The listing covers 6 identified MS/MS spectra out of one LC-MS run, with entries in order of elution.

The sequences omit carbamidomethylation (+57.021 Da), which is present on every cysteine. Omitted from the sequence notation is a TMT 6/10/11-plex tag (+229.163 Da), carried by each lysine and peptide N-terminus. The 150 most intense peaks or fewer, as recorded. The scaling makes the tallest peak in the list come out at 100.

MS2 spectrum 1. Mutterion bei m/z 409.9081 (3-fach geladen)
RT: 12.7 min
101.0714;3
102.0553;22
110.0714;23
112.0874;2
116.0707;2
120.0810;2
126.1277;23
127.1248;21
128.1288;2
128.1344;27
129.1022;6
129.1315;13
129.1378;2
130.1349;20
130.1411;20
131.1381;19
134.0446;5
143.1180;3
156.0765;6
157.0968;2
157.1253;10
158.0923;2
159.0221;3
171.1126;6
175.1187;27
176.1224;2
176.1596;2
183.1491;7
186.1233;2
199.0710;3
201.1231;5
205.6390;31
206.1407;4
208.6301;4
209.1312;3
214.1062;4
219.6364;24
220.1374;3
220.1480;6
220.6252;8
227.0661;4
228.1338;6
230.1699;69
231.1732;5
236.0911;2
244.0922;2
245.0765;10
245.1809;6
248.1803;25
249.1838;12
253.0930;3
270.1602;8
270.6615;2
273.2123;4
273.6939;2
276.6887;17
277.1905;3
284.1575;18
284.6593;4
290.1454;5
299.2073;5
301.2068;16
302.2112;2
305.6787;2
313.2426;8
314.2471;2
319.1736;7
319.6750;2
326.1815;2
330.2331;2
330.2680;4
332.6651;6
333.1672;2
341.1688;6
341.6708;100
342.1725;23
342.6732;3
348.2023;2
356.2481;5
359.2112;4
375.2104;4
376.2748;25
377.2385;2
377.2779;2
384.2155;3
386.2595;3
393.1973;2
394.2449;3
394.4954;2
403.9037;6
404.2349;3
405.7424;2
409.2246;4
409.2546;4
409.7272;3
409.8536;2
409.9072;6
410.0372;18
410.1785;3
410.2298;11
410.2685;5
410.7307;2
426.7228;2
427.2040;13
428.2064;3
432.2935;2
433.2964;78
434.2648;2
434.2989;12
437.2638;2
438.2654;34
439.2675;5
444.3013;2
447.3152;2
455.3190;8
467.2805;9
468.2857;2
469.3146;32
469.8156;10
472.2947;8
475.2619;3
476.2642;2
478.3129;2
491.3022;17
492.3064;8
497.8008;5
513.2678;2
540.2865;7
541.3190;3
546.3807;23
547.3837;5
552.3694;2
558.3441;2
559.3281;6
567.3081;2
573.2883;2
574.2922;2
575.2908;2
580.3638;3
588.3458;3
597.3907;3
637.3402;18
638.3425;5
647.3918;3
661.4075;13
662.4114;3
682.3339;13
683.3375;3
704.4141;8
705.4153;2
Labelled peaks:
102.0553 → imm. E
110.0714 → imm. H
126.1277 → tag reporter
127.1248 → tag reporter
128.1288 → tag reporter
128.1344 → tag reporter
129.1315 → tag reporter
129.1378 → tag reporter
130.1349 → tag reporter
130.1411 → tag reporter
131.1381 → tag reporter
143.1180 → int(LG-28)
171.1126 → int(LG)
219.6364 → b2^2+
220.1374 → b2^2+ isotope
227.0661 → int(ED-18)
230.1699 → tag ion
231.1732 → tag ion isotope
245.0765 → int(ED)
273.2123 → a1
273.6939 → y3^2+
284.1575 → b3^2+
284.6593 → b3^2+ isotope
301.2068 → b1
302.2112 → b1 isotope
332.6651 → b4-18^2+
333.1672 → b4-18^2+ isotope
341.6708 → b4^2+
342.1725 → b4^2+ isotope
342.6732 → b4^2+ 2nd isotope
376.2748 → y1
377.2779 → y1 isotope
403.9037 → p-18^3+
404.2349 → p-18^3+ isotope
409.9072 → p^3+
426.7228 → b6^2+
433.2964 → y2
434.2989 → y2 isotope
438.2654 → b2
439.2675 → b2 isotope
546.3807 → y3
547.3837 → y3 isotope
567.3081 → b3
661.4075 → y4
662.4114 → y4 isotope
682.3339 → b4
683.3375 → b4 isotope
Best hit: AHEDLGK
How sure: very strong, 99%
PTMs: only the fixed ones | Bonds covered: 6 of 6 | Protein match: Carboxymuconolactone decarboxylase family protein (DQK91_14315, A0A6P1ZH65)

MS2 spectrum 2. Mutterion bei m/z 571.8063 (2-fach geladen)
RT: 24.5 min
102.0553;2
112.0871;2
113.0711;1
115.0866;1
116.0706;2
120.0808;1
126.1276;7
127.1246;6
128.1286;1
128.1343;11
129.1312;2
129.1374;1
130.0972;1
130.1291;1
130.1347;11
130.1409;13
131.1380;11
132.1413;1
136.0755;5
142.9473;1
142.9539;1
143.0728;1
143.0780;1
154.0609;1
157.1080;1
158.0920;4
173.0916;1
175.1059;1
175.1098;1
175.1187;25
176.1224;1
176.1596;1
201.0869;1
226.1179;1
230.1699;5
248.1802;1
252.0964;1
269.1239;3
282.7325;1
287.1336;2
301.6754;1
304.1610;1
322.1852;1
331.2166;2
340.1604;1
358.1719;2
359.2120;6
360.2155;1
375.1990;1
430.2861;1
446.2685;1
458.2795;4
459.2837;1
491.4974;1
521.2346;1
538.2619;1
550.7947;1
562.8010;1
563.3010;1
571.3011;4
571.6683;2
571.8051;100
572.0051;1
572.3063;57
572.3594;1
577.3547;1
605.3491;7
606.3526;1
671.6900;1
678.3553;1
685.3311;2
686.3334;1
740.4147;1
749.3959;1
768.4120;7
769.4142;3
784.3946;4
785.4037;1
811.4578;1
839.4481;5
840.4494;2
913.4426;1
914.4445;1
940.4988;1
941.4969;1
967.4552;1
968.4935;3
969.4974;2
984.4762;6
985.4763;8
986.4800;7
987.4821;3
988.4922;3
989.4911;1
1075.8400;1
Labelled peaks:
102.0553 → imm. E
112.0871 → imm. R-17
120.0808 → imm. F
126.1276 → tag reporter
127.1246 → tag reporter
128.1286 → tag reporter
128.1343 → tag reporter
129.1312 → tag reporter
129.1374 → tag reporter
130.1291 → tag reporter
130.1347 → tag reporter
130.1409 → tag reporter
131.1380 → tag reporter
132.1413 → tag reporter isotope
136.0755 → imm. Y
157.1080 → y1-18
158.0920 → y1-17
173.0916 → int(AE-28)
175.1187 → y1
176.1224 → y1 isotope
201.0869 → int(AE)
230.1699 → tag ion
287.1336 → y2-17
304.1610 → y2
331.2166 → a1
358.1719 → y3-17
359.2120 → b1
360.2155 → b1 isotope
375.1990 → y3
430.2861 → a2
458.2795 → b2
459.2837 → b2 isotope
521.2346 → y4-17
538.2619 → y4
562.8010 → p-18^2+
563.3010 → p-18^2+ isotope
571.8051 → p^2+
572.3063 → p^2+ isotope
577.3547 → a3
605.3491 → b3
606.3526 → b3 isotope
685.3311 → y5
686.3334 → y5 isotope
740.4147 → a4
768.4120 → b4
769.4142 → b4 isotope
784.3946 → y6
785.4037 → y6 isotope
811.4578 → a5
839.4481 → b5
840.4494 → b5 isotope
940.4988 → a6
941.4969 → a6 isotope
968.4935 → b6
969.4974 → b6 isotope
Best hit: EVFYAER
How sure: very strong, 99%
PTMs: only the fixed ones | Bonds covered: 6 of 6 | Protein match: Formate dehydrogenase accessory protein FdhE (fdhE, A0A6P1ZDB5)

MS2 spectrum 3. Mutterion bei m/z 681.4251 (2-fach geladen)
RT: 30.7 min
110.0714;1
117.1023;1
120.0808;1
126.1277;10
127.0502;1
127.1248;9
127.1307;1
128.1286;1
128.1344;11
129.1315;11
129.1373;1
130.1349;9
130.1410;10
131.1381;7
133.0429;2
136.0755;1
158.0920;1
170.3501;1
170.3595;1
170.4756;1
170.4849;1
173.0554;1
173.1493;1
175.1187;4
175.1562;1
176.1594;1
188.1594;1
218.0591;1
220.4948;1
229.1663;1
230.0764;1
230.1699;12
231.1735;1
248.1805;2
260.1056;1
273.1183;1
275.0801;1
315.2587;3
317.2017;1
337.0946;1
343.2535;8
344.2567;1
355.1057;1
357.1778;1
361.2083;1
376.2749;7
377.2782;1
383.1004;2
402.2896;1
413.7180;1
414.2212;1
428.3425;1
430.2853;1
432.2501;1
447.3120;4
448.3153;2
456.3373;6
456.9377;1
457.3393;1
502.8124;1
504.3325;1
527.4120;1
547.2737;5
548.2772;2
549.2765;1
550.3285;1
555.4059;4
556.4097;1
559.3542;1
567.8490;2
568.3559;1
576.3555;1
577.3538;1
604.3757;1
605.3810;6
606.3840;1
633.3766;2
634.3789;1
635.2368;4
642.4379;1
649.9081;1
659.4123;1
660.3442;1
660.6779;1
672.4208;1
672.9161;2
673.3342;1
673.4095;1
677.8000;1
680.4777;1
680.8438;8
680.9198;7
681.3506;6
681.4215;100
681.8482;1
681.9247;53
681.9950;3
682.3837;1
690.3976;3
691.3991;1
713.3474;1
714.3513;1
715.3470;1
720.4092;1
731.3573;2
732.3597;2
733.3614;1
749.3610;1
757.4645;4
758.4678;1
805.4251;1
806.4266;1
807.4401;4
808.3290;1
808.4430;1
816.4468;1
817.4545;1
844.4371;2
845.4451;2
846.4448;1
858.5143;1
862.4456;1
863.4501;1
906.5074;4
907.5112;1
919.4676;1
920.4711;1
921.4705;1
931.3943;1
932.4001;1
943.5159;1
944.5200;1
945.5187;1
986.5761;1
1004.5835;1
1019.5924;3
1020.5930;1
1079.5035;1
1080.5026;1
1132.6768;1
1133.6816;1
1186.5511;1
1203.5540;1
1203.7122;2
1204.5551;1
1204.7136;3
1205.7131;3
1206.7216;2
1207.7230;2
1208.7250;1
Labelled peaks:
126.1277 → tag reporter
127.1248 → tag reporter
127.1307 → tag reporter
128.1286 → tag reporter
128.1344 → tag reporter
129.1315 → tag reporter
129.1373 → tag reporter
130.1349 → tag reporter
130.1410 → tag reporter
131.1381 → tag reporter
230.1699 → tag ion
231.1735 → tag ion isotope
315.2587 → a1
343.2535 → b1
344.2567 → b1 isotope
376.2749 → y1
377.2782 → y1 isotope
428.3425 → a2
456.3373 → b2
457.3393 → b2 isotope
504.3325 → y2
527.4120 → a3
555.4059 → b3
556.4097 → b3 isotope
605.3810 → y3
606.3840 → y3 isotope
642.4379 → b4
672.4208 → p-18^2+
672.9161 → p-17^2+
681.4215 → p^2+
681.9247 → p^2+ isotope
720.4092 → y4
757.4645 → b5
758.4678 → b5 isotope
807.4401 → y5
808.4430 → y5 isotope
858.5143 → b6
906.5074 → y6
907.5112 → y6 isotope
986.5761 → b7
1019.5924 → y7
1020.5930 → y7 isotope
Best hit: LIVSDTQK
How sure: very strong, 99%
PTMs: only the fixed ones | Bonds covered: 7 of 7 | Protein match: ACT domain-containing protein (DQK91_07130, A0A6P1ZK42)

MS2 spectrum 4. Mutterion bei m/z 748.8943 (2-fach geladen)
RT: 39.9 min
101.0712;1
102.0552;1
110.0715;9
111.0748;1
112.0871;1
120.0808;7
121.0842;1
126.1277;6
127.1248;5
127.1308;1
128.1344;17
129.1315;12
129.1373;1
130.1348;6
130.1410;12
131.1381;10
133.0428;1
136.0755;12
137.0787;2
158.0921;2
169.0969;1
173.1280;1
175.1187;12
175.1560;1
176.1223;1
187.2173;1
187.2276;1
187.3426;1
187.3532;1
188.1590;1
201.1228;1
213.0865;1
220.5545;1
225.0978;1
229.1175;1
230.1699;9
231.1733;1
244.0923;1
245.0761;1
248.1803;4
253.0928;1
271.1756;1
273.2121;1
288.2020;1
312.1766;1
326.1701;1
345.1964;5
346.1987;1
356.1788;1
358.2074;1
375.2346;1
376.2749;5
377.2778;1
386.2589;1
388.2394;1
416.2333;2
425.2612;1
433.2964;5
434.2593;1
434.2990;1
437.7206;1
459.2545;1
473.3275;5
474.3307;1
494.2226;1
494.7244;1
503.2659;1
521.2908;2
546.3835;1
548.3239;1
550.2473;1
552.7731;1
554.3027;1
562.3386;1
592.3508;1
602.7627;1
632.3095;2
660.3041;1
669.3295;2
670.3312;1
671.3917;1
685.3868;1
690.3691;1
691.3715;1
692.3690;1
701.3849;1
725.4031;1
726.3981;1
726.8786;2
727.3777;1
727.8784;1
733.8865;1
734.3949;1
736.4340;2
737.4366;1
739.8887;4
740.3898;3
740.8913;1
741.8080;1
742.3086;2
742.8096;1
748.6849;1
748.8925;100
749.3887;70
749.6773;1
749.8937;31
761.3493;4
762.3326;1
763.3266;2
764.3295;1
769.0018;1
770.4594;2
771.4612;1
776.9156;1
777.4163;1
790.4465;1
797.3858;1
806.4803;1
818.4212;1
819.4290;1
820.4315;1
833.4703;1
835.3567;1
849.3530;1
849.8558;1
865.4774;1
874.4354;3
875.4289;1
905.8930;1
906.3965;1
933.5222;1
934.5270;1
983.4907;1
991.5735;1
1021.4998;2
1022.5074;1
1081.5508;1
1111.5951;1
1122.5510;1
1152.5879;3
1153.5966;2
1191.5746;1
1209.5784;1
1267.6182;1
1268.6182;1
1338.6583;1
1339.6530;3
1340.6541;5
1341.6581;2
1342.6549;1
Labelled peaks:
102.0552 → imm. E
112.0871 → imm. R-17
120.0808 → imm. F
121.0842 → imm. F isotope
126.1277 → tag reporter
127.1248 → tag reporter
127.1308 → tag reporter
128.1344 → tag reporter
129.1315 → tag reporter
129.1373 → tag reporter
130.1348 → tag reporter
130.1410 → tag reporter
131.1381 → tag reporter
158.0921 → y1-17
175.1187 → y1
176.1223 → y1 isotope
230.1699 → tag ion
231.1733 → tag ion isotope
271.1756 → y2-17
288.2020 → y2
312.1766 → y5^2+
345.1964 → b1
346.1987 → b1 isotope
358.2074 → y3-17
375.2346 → y3
388.2394 → a2
416.2333 → b2
459.2545 → y4-17
503.2659 → b3
632.3095 → b4
736.4340 → y6
737.4366 → y6 isotope
739.8887 → p-18^2+
740.3898 → p-18^2+ isotope
740.8913 → p-18^2+ 2nd isotope
748.8925 → p^2+
749.3887 → p^2+ isotope
749.8937 → p^2+ 2nd isotope
761.3493 → b5
865.4774 → y7
874.4354 → b6
1021.4998 → b7
1022.5074 → b7 isotope
1081.5508 → y9
1122.5510 → b8
1152.5879 → y10
1153.5966 → y10 isotope
1191.5746 → b9-18
1209.5784 → b9
Best hit: DASEELFTSLR
How sure: very strong, 99%
PTMs: only the fixed ones | Bonds covered: 10 of 10 | Protein match: Sulfoacetaldehyde acetyltransferase (xsc, A0ABX6NHX6)

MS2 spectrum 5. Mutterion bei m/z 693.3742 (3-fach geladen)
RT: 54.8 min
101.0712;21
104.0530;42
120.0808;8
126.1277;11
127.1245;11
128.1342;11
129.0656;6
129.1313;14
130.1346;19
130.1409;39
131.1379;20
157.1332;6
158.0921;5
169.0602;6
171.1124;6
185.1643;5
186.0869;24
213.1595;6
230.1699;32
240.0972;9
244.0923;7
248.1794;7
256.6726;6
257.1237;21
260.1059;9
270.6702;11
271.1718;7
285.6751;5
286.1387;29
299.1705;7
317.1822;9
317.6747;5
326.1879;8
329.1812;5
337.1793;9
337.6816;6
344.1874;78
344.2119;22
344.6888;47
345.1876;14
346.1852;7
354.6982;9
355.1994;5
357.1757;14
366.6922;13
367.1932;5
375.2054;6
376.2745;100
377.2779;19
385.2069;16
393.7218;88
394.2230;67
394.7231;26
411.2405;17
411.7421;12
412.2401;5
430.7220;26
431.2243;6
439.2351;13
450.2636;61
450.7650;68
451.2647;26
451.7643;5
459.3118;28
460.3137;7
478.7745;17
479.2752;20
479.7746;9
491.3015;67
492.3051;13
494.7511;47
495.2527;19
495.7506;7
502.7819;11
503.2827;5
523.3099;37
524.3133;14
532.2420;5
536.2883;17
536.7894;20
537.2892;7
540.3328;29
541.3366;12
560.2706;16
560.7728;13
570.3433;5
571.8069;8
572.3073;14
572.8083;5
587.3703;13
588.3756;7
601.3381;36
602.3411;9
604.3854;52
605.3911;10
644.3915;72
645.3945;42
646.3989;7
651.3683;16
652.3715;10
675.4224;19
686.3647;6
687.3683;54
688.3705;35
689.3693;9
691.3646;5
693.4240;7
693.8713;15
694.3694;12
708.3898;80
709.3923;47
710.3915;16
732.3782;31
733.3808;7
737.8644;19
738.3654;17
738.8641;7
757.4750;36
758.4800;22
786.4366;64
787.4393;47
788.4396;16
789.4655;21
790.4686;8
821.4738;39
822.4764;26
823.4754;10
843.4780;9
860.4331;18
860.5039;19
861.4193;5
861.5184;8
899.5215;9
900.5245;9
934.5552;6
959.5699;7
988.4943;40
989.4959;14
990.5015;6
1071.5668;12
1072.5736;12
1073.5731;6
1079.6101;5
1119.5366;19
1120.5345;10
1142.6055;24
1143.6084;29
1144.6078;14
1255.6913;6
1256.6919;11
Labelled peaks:
101.0712 → imm. Q
104.0530 → imm. M
126.1277 → tag reporter
127.1245 → tag reporter
128.1342 → tag reporter
129.1313 → tag reporter
130.1346 → tag reporter
130.1409 → tag reporter
131.1379 → tag reporter
230.1699 → tag ion
257.1237 → int(ANA)
299.1705 → int(NAI)
376.2745 → y1
377.2779 → y1 isotope
491.3015 → y2
492.3051 → y2 isotope
601.3381 → b3
602.3411 → b3 isotope
604.3854 → y3
605.3911 → y3 isotope
675.4224 → y4
687.3683 → p-18^3+
732.3782 → b4
733.3808 → b4 isotope
789.4655 → y5
790.4686 → y5 isotope
843.4780 → y6-17
860.4331 → b5
860.5039 → y6
959.5699 → y7
988.4943 → b6
989.4959 → b6 isotope
990.5015 → b6 2nd isotope
1119.5366 → b7
1120.5345 → b7 isotope
Best hit: LEEMQQMVANAIDK
How sure: very strong, 99%
PTMs: only the fixed ones | Bonds covered: 11 of 13
Probably mixed in: NPVM(ox)VLGDAILGQM(ox)K [z=3] - y2 523.3099, b3 540.3328, y3 651.3683, y4 708.3898, b5 786.4366, y5 821.4738, b6 899.5215, y6 934.5552, b8 1071.5668, b9 1142.6055, b10 1255.6913

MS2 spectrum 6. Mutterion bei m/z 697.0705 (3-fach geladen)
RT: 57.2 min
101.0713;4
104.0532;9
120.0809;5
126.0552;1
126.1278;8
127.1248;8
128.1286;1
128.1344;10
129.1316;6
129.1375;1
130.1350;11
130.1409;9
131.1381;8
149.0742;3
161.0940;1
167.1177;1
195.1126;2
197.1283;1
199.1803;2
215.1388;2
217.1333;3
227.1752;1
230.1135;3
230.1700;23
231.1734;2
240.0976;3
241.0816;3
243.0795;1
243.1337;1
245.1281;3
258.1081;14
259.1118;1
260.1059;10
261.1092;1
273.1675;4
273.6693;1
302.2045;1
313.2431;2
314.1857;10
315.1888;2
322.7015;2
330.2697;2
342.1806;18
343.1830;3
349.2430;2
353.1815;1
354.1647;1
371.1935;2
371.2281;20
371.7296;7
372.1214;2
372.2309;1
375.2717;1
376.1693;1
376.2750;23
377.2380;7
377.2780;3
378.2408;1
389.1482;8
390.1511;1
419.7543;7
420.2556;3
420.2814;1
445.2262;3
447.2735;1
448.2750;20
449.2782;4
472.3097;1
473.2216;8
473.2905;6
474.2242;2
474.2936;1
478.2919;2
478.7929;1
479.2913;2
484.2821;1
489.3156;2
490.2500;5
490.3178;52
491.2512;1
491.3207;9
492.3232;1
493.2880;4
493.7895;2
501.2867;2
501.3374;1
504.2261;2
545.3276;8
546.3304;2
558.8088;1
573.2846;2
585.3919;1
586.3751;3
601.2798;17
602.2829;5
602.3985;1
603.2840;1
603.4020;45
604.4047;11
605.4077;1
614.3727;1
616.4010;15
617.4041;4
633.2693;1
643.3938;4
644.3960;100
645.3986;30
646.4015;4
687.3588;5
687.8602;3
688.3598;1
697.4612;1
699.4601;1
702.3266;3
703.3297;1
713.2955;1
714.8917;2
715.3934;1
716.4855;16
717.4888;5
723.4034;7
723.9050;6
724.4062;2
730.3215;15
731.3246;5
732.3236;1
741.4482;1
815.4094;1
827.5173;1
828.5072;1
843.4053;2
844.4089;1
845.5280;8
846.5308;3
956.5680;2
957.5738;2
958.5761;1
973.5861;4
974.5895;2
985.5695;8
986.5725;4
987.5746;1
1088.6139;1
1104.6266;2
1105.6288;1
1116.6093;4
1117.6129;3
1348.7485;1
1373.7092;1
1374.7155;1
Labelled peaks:
101.0713 → imm. Q
104.0532 → imm. M
120.0809 → imm. F
126.1278 → tag reporter
127.1248 → tag reporter
128.1286 → tag reporter
128.1344 → tag reporter
129.1316 → tag reporter
129.1375 → tag reporter
130.1350 → tag reporter
130.1409 → tag reporter
131.1381 → tag reporter
167.1177 → int(PP-28)
195.1126 → int(PP)
197.1283 → int(PV)
199.1803 → int(IL-28)
215.1388 → int(EI-28)
217.1333 → int(PF-28)
227.1752 → int(IL)
230.1135 → int(QE-28)
230.1700 → tag ion
231.1734 → tag ion isotope
240.0976 → int(QE-18)
243.1337 → int(EI)
245.1281 → int(PF)
258.1081 → int(QE)
259.1118 → int(QE) isotope
260.1059 → int(MQ)
261.1092 → int(MQ) isotope
302.2045 → y3^2+
342.1806 → int(PPF)
343.1830 → int(PPF) isotope
349.2430 → a1
353.1815 → int(QEI-18)
371.1935 → int(QEI)
376.1693 → int(PFM)
376.2750 → y1
377.2380 → b1
377.2780 → y1 isotope
378.2408 → b1 isotope
389.1482 → int(MQE)
390.1511 → int(MQE) isotope
420.2814 → a2
448.2750 → b2
449.2782 → b2 isotope
472.3097 → y2-18
473.2216 → int(PPFM)
473.2905 → y2-17
474.2242 → int(PPFM) isotope
474.2936 → y2-17 isotope
478.2919 → y6-18^2+
478.7929 → y6-18^2+ isotope
490.3178 → y2
491.3207 → y2 isotope
492.3232 → y2 2nd isotope
504.2261 → int(PFMQ)
545.3276 → b3
546.3304 → b3 isotope
585.3919 → y3-18
586.3751 → y3-17
601.2798 → int(PPFMQ)
602.2829 → int(PPFMQ) isotope
603.2840 → int(PPFMQ) 2nd isotope
603.4020 → y3
604.4047 → y3 isotope
605.4077 → y3 2nd isotope
616.4010 → a4
617.4041 → a4 isotope
633.2693 → int(PFMQE)
644.3960 → b4
645.3986 → b4 isotope
646.4015 → b4 2nd isotope
699.4601 → y4-17
714.8917 → y10-17^2+
715.3934 → y10-17^2+ isotope
716.4855 → y4
717.4888 → y4 isotope
723.4034 → y10^2+
723.9050 → y10^2+ isotope
724.4062 → y10^2+ 2nd isotope
730.3215 → int(PPFMQE)
731.3246 → int(PPFMQE) isotope
732.3236 → int(PPFMQE) 2nd isotope
741.4482 → b5
827.5173 → y5-18
828.5072 → y5-17
845.5280 → y5
846.5308 → y5 isotope
956.5680 → y6-17
957.5738 → a7
958.5761 → a7 isotope
973.5861 → y6
974.5895 → y6 isotope
985.5695 → b7
986.5725 → b7 isotope
987.5746 → b7 2nd isotope
1088.6139 → a8
1104.6266 → y7
1105.6288 → y7 isotope
1116.6093 → b8
1117.6129 → b8 isotope
1348.7485 → y9
1373.7092 → b10
1374.7155 → b10 isotope
Best hit: FAPVPPFMQEILNK
How sure: very strong, 99%
PTMs: only the fixed ones | Bonds covered: 12 of 13 | Protein match: 3-isopropylmalate dehydratase small subunit (leuD, A0A6P1ZJS0)

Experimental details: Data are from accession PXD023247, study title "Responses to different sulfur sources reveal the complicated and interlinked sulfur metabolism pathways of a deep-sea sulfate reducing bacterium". Material from Oceanidesulfovibrio marinus was analysed. Sample conditions: run type: fraction series; strain: CS1; material: cells. Cleaved with trypsin. Run on Q Exactive Plus, fragmented with HCD.